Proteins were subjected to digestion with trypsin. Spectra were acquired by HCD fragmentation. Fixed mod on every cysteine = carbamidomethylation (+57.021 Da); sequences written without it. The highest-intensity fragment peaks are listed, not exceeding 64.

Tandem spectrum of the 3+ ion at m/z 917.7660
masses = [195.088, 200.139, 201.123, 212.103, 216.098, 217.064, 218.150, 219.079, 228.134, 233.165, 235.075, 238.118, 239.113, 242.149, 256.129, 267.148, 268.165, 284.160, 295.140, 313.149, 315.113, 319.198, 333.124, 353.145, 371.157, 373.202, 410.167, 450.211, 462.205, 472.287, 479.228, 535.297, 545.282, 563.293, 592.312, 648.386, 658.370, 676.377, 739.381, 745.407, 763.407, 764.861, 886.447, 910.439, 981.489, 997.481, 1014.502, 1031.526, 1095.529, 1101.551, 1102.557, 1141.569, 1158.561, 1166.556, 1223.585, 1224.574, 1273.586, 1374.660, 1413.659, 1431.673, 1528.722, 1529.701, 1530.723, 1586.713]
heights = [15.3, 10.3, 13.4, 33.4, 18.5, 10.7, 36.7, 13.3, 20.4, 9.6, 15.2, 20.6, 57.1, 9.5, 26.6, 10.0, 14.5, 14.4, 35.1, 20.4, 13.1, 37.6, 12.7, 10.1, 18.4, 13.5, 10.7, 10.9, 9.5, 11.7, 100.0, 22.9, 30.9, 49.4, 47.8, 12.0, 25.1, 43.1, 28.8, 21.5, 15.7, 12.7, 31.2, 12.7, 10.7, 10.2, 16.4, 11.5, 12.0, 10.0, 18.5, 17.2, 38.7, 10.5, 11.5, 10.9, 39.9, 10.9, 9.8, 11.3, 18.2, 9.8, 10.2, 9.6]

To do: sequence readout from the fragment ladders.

Precursor at m/z 917.7660 and 3+, hence neutral mass 2750.276 Da.

y ions: C-terminus first, starting mass water plus a proton (19.018):
y2 218.150: +199.132 = a mass that would fit A + K
y3 319.198: +101.048 = T
y4 479.228: +160.030 = C(+57.02)
y5 592.312: +113.084 = L/I
y6 739.381: +147.069 = F
y7 886.447: +147.066 = F
y8 1014.502: +128.055 = Q
y9 1101.551: +87.049 = S
y10 1158.561: +57.010 = G
y11 1273.586: +115.025 = a gap consistent with D
y13 1431.673: +158.087 = a mass that would fit A + S, or G + T
y14 1528.722: +97.049 = P
The gap from the last y ion to the whole peptide (MH+) is 1222.56, which corresponds to an unread stretch

Starting from a proton (1.007), the b series reads from the N-terminus:
b2 239.113: +238.106 = a mass that would fit H + T
b? 450.211: +211.098 = a mass that would fit N + P
b? 563.293: +113.082 = L/I
b? 676.377: +113.084 = L/I
b? 763.407: +87.030 = S
b? 910.439: +147.032 = M(+15.99)
b? 981.489: +71.050 = A
b? 1095.529: +114.040 = N
b? 1166.556: +71.027 = A
b? 1223.585: +57.029 = G

That gives <gap 238.106><gap 211.098>LLSM[+15.9949]ANAGP<gap 158.087><gap 115.025>GSQFFLCT<gap 199.132>; these steps do not settle the rest. Read L as L or I.

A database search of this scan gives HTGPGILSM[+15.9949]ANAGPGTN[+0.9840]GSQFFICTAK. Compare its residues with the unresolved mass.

HT accounts for the 238.106 gap (calc. 238.107).
GPG accounts for the 211.098 gap (calc. 211.096).
GT accounts for the 158.087 gap (calc. 158.069).
N[+0.9840] accounts for the 115.025 gap (calc. 115.027).
AK accounts for the 199.132 gap (calc. 199.132).
Calculated mass 2750.279 Da; observed 2750.276 Da.

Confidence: firm
Peak assignments: 200.139 [y2-18]; 201.123 [y2-17]; 212.103 [internal GPG]; 216.098 [internal SQ]; 217.064 [internal SM[+15.9949]-18]; 218.150 [y2]; 219.079 [internal M[+15.9949]A]; 235.075 [internal SM[+15.9949]]; 238.118 [internal TGP-18]; 239.113 [b2]; 256.129 [internal TGP]; 268.165 [internal PGI]; 313.149 [internal TGPG]; 319.198 [y3]; 333.124 [internal M[+15.9949]AN]; 371.157 [internal PGTN[+0.9840]]; 373.202 [b8-18(2+)]; 450.211 [b5]; 462.205 [y4-17]; 479.228 [y4]; 535.297 [a6]; 545.282 [b6-18]; 563.293 [b6]; 592.312 [y5]; 648.386 [a7]; 658.370 [b7-18]; 676.377 [b7]; 739.381 [y6]; 745.407 [b8-18]; 763.407 [b8]; 764.861 [y14(2+)]; 886.447 [y7]; 910.439 [b9]; 981.489 [b10]; 997.481 [y8-17]; 1014.502 [y8]; 1031.526 [b11-64]; 1095.529 [b11]; 1101.551 [y9]; 1102.557 [b12-64]; 1158.561 [y10]; 1166.556 [b12]; 1223.585 [b13]; 1273.586 [y11]; 1413.659 [y13-18]; 1431.673 [y13]; 1528.722 [y14]